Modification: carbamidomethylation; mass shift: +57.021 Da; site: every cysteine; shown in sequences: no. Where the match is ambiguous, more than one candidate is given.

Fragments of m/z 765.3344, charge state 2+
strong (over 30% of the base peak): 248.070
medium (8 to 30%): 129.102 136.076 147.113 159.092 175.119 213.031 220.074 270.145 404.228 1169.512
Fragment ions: 147.11 is y1, 404.23 is y3, 1169.51 is y10, 248.07 is b2, 129.10 is y1-H2O, 220.07 is a2, 159.09 is immonium W
First choice: SCIEDESFASWAK (probable)
Calculated monoisotopic mass: 1528.6504 Da | Precursor mass error: +2.5 ppm | Matched intensity: 72% | Bonds covered: 4 of 12 | Order not shown by the fragments: S1-C2, E4-S10, W11-A12

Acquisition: The sample was taken from Microbacterium sp. LEw-1055. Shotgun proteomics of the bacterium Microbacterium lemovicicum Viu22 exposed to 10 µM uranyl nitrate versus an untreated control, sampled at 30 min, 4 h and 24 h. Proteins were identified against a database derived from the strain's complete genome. Conditions of this sample: strain: Viu22. For digestion, trypsin was used. MS instrument: Q Exactive HF.